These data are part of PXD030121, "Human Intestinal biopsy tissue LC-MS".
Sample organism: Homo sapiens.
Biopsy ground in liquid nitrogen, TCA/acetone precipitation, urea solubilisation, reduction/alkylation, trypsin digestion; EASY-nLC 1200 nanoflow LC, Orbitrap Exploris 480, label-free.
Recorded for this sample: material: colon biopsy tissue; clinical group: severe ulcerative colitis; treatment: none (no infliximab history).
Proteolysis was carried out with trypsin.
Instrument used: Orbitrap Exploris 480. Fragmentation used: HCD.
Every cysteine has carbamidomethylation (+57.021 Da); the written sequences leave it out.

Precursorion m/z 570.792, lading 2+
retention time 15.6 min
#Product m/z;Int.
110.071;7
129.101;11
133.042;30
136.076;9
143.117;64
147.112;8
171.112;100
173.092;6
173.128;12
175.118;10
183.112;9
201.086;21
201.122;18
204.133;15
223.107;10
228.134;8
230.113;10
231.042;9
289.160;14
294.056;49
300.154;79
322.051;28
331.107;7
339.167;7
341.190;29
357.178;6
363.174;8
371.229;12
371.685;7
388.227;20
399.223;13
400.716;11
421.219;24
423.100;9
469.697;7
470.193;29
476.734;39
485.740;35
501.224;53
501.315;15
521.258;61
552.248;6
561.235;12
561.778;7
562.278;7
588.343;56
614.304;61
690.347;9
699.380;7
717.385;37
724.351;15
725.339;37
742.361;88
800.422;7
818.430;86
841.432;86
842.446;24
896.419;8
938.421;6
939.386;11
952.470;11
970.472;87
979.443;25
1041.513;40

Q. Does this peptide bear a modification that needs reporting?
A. No, nothing to report.

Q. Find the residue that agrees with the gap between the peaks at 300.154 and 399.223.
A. Here the gap is 99.069, a match for valine (V) with its residue mass of 99.068.

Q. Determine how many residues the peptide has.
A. A total of 10 residues.

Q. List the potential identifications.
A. VAEVQICHGK (prob. 0.99)

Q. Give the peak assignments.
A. 110.071 imm. H, 129.101 y1-H2O, 133.042 imm. C(cam), 143.117 a2, 147.112 y1, 171.112 b2, 173.092 internal AE-CO, 201.086 internal AE, 204.133 y2, 228.134 internal VQ, 300.154 b3, 341.190 y3, 363.174 y6-NH3^2, 371.229 a4, 371.685 y6^2, 399.223 b4, 421.219 y7^2, 476.734 y8-H2O^2, 485.740 y8^2, 501.224 y4, 521.258 y9^2, 562.278 prec-NH3^2, 614.304 y5, 725.339 y6-NH3, 742.361 y6, 841.432 y7, 952.470 y8-H2O, 970.472 y8, 1041.513 y9

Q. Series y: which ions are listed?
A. y1, y2, y3, y4, y5, y6, y7, y8 and y9.

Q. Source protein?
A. IgGFc-binding protein (FCGBP, Q9Y6R7), residues 5278 to 5287.

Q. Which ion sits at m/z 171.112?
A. The peak at m/z 171.112 is the ion b2, which here means the first 2 residues (VA), charge 1+.